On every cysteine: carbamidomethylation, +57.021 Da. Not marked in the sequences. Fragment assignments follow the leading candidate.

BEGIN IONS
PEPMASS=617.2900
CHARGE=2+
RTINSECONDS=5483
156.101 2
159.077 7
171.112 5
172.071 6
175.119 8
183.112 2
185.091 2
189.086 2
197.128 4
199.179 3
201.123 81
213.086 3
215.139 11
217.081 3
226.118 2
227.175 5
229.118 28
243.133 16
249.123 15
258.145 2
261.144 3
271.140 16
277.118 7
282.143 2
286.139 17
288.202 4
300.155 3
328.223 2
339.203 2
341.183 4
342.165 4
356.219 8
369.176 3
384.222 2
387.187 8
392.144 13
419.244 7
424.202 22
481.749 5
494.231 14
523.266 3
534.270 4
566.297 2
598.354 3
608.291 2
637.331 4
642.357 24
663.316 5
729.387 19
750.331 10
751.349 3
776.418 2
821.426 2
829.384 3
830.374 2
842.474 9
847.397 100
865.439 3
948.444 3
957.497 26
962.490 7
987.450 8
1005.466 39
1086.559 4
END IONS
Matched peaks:
y1 175.12
y3 419.24
y4 534.27
y5 663.32
y7 847.40
y7²⁺ 424.20
y8 948.44
y9 1005.47
b2 229.12
b3 286.14
b4 387.19
y7-H2O 829.38
y7-NH3 830.37
y9-H2O 987.45
y9-H2O²⁺ 494.23
b4-H2O 369.18
a2 201.12
a3 258.15
p-H2O²⁺ 608.29
GT internal 159.08
IG internal 171.11
PS internal 185.09
SE-CO internal 189.09
SE internal 217.08
Plausible peptides:
#1 DIGTPSEDLMR	99%
Theoretical neutral mass: 1232.5707 Da
Precursor mass error: -4.3 ppm
Backbone bonds with an ion: 7 of 10
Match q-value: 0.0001
Source protein: Uncharacterized protein aq_935 (aq_935, O67076)
Protein positions: 137-147
Species: Aquifex aeolicus

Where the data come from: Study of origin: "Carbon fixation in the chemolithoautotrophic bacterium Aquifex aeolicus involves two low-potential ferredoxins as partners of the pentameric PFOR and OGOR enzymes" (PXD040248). organism=Aquifex aeolicus. The sample: strain: VF5; material: cells; medium: SME mineral medium with thiosulfate under H2/CO2; time: late exponential phase; extract: total protein extract (5% SDS), S-Trap digestion. Digested with trypsin. Measured on Q Exactive (HCD).